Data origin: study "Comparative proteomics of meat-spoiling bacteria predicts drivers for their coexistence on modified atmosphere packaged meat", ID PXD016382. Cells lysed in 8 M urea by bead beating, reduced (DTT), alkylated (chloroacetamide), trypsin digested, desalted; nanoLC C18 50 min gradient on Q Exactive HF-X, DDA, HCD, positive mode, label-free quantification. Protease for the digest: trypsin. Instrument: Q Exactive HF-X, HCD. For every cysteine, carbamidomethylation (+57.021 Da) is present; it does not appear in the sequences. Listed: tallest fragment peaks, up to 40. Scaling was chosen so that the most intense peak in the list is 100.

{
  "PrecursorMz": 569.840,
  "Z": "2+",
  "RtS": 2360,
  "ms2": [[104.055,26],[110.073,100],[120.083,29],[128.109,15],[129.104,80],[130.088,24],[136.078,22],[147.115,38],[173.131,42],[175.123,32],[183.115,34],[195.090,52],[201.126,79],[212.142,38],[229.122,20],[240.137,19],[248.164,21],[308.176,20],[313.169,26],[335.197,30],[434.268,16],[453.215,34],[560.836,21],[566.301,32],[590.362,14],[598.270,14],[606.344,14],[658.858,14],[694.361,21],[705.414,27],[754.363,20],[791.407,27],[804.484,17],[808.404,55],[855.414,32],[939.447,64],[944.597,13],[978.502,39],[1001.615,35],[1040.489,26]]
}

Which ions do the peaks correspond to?
147.115 (y1 +K); 248.164 (y2 +T); 335.197 (y3 +S); 434.268 (y4 +V); 590.362 (y6 +GV); 944.597 (y9 +IQL); 1001.615 (y10 +G); 195.090 (b2 +HG); 308.176 (b3 +I); 606.344 (b6 +QLG); 705.414 (b7 +V); 804.484 (b8 +V); 129.104 (y1-H2O); 130.088 (y1-NH3); 560.836 (parent-H2O++); 110.073 (imm(H))

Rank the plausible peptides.
* HGIQLGVVSTK	firm

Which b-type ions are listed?
b2, b3, b6, b7 and b8.

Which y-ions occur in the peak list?
y1, y2, y3, y4, y6, y9 and y10.

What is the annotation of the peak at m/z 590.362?
mz=590.362; ion=y6; description=the last 6 residues (GVVSTK), charge 1+

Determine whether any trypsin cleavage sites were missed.
There are none.